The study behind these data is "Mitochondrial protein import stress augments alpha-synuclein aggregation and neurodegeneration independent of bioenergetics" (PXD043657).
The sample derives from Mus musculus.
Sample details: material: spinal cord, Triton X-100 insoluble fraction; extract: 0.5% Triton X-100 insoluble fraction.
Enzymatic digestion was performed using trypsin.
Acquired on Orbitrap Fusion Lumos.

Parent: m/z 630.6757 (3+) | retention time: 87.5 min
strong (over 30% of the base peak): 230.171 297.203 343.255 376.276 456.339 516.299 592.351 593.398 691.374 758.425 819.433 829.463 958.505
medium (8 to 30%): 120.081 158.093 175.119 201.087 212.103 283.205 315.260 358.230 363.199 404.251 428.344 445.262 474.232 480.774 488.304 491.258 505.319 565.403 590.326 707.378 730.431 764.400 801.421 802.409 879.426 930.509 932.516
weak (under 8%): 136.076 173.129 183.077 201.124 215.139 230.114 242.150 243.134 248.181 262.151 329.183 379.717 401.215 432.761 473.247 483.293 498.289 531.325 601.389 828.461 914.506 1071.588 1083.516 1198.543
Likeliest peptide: (+229.16)-QSALEAELQTVQTSR (prob. 0.99)
Calculated monoisotopic mass: 1889.0057 Da | Share of listed intensity explained: 58% | Bond coverage: 13 of 14 | Protein: Utrophin (Utrn, E9Q6R7) | Position in protein: 2433-2447 | Species: Mus musculus | Neutral mass: 1889.005 Da
Fragment assignments: b5 at 758.425; b3 at 516.299; tag ion at 230.171; y6 at 691.374; b7 at 958.505; b6 at 829.463; y7 at 819.433; y5 at 590.326; y4 at 491.258; y1 at 175.119; b2 at 445.262; y8 at 932.516; y3 at 363.199; y7-NH3 at 802.409; b1 at 358.230; a5 at 730.431; y7-H2O at 801.421; internal EA at 201.087; a7 at 930.509; a3 at 488.304; y1-NH3 at 158.093; internal QT-H2O at 212.103; y4-NH3 at 474.232; b3-H2O at 498.289; y7-H2O 2+ at 401.215; y2 at 262.151; internal LE at 243.134; internal QTV at 329.183; internal TV-CO at 173.129; internal LE-CO at 215.139; internal EA-H2O at 183.077; y8-H2O at 914.506; internal QT at 230.114; internal LQ at 242.150; b8 at 1071.588; y4-H2O at 473.247; internal TV at 201.124